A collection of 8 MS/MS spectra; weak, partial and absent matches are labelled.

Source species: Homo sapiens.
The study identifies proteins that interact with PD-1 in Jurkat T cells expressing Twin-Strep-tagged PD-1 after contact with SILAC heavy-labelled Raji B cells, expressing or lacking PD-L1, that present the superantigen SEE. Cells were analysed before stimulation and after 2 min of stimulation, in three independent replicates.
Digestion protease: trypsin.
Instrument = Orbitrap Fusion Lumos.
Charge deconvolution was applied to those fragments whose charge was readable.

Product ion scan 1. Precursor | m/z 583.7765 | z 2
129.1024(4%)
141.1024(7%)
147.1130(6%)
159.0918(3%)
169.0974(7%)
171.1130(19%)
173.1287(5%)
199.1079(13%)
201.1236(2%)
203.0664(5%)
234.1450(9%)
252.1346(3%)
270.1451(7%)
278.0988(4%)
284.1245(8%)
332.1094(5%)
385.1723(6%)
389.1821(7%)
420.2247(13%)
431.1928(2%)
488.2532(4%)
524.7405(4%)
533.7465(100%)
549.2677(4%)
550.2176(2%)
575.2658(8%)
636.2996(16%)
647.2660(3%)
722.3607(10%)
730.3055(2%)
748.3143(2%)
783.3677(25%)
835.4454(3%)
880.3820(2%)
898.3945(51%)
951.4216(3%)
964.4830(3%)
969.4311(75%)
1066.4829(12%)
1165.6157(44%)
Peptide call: SDEISFADFK[+8.0142]
Est. probability: 65%
Ion assignments: 203.0664 = b2; 332.1094 = b3; 575.2658 = parent-NH3 2+; 722.3607 = y6; 835.4454 = y7; 964.4830 = y8

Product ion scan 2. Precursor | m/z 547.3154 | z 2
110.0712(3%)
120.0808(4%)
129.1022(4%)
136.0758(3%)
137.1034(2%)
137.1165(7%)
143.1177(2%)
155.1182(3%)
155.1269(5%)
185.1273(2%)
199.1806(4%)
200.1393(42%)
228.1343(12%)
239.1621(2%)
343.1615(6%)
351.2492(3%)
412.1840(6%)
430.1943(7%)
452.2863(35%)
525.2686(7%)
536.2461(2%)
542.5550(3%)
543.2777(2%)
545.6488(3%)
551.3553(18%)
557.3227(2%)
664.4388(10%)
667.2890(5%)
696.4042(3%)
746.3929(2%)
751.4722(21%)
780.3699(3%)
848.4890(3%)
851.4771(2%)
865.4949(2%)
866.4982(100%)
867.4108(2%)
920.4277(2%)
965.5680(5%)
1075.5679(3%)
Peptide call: VQDSLGPVLR[+10.0083]
Est. probability: 99%
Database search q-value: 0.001
Ion assignments: 185.1273 = y1; 200.1393 = a2; 228.1343 = b2; 343.1615 = b3; 412.1840 = b4-H2O; 430.1943 = b4; 525.2686 = b5-H2O; 543.2777 = b5; 551.3553 = y5; 664.4388 = y6; 751.4722 = y7; 848.4890 = y8-H2O; 866.4982 = y8

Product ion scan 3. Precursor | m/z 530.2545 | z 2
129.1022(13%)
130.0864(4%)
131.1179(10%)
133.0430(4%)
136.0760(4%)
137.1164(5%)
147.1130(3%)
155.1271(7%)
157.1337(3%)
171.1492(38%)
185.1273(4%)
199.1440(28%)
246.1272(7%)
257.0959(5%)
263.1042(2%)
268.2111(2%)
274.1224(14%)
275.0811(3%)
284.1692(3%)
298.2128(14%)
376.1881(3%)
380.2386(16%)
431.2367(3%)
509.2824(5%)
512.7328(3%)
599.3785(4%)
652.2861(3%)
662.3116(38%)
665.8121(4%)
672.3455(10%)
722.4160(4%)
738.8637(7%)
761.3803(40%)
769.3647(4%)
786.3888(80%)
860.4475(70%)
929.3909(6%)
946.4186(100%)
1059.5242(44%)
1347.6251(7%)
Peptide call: IC[+57.0215]NYEGPAK[+8.0142]
Est. probability: 99%
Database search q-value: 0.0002; From protein: Nuclear factor NF-kappa-B p100 subunit (NFKB2, Q00653)
Ion assignments: 133.0430 = imm. C(cam); 136.0760 = imm. Y; 137.1164 = y1-H2O; 155.1271 = y1; 246.1272 = a2; 274.1224 = b2; 275.0811 = int(C[+57.0215]N); 380.2386 = y4; 509.2824 = y5; 672.3455 = y6; 769.3647 = y7-NH3; 786.3888 = y7; 929.3909 = y8-NH3; 946.4186 = y8

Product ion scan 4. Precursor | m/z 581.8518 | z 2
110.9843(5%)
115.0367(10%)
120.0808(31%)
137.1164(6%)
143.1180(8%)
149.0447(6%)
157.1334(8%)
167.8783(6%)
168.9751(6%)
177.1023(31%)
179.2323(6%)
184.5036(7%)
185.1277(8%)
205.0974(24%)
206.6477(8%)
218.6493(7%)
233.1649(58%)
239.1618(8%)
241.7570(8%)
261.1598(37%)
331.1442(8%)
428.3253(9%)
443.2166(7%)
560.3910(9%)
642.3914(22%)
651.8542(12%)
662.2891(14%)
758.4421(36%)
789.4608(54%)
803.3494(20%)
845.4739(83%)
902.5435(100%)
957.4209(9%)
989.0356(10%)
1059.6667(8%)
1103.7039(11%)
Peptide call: FLLFSSLVTK[+8.0142]
Est. probability: 75%
Ion assignments: 120.0808 = imm. F; 137.1164 = y1-H2O; 233.1649 = a2; 261.1598 = b2; 642.3914 = y6; 789.4608 = y7; 902.5435 = y8

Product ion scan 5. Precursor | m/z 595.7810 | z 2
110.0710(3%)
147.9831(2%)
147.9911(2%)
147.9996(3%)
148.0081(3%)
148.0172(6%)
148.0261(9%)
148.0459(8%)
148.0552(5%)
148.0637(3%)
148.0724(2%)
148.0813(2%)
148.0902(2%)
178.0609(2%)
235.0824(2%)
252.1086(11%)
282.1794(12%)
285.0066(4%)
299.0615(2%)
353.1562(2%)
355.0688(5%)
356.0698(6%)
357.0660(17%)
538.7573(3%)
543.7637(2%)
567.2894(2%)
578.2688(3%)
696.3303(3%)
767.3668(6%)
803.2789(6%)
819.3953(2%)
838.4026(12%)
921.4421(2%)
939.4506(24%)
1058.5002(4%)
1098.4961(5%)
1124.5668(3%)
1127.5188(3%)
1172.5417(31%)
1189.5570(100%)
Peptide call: [+57.0215]-GHTAAEASYAR
Est. probability: 60%
Runners-up: GH[+57.0215]TAAEASYAR (20%)
Same sequence; the site is what is uncertain.
Ion assignments (first sequence): 110.0710 = imm. H; 252.1086 = b2; 353.1562 = b3; 538.7573 = y10 2+; 567.2894 = y5; 696.3303 = y6; 767.3668 = y7; 838.4026 = y8; 921.4421 = y9-H2O; 939.4506 = y9; 1058.5002 = y10-H2O

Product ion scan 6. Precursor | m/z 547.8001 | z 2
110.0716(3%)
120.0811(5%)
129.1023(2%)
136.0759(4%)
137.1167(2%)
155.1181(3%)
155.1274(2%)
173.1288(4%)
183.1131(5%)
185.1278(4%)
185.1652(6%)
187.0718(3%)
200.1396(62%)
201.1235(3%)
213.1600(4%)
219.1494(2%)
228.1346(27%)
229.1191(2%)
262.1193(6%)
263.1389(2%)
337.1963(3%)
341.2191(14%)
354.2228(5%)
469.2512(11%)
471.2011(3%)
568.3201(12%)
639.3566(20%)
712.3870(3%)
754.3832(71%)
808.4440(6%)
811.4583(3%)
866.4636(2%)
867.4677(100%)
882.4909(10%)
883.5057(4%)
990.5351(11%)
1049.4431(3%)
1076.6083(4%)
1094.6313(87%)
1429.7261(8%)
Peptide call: NLLDAVDQAK[+8.0142]
Est. probability: 99%
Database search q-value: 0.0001; From protein: Protein-tyrosine kinase 2-beta (PTK2B, Q14289)
Ion assignments: 137.1167 = y1-H2O; 155.1274 = y1; 187.0718 = int(DA); 200.1396 = a2; 201.1235 = int(LD-CO); 228.1346 = b2; 229.1191 = int(LD); 337.1963 = y3-NH3; 341.2191 = b3; 354.2228 = y3; 469.2512 = y4; 568.3201 = y5; 639.3566 = y6; 754.3832 = y7; 867.4677 = y8

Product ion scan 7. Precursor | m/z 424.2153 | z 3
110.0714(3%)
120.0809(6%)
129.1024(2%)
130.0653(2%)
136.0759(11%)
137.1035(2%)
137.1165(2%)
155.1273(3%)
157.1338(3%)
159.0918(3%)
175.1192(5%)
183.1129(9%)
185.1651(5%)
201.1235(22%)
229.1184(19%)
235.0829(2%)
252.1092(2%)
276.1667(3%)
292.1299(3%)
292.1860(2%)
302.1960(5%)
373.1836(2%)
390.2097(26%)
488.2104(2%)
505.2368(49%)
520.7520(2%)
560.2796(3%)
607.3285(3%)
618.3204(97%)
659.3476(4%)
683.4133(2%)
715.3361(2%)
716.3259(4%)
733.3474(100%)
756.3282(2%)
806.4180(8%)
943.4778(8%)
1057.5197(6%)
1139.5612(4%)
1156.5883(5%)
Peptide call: YQVSWSLDHK[+8.0142]
Est. probability: 40%
Ion assignments: 110.0714 = imm. H; 136.0759 = imm. Y; 137.1165 = y1-H2O; 155.1273 = y1; 159.0918 = imm. W; 292.1299 = b2; 292.1860 = y2; 373.1836 = b3-H2O; 607.3285 = y5

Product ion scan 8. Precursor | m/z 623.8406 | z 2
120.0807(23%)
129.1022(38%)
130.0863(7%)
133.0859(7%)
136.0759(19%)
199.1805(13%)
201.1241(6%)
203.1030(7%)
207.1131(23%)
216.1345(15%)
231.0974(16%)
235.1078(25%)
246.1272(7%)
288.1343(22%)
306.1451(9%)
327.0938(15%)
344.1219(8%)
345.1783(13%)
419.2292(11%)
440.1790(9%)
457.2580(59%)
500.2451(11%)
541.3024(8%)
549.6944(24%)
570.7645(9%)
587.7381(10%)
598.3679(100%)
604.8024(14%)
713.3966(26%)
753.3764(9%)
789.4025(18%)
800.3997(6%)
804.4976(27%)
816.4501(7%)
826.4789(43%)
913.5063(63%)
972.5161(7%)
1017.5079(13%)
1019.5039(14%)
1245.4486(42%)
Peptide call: AYVPALQMAFK[+8.0142]
Est. probability: 40%
Ion assignments: 120.0807 = imm. F; 136.0759 = imm. Y; 207.1131 = a2; 235.1078 = b2; 457.2580 = y8 2+; 816.4501 = y7; 913.5063 = y8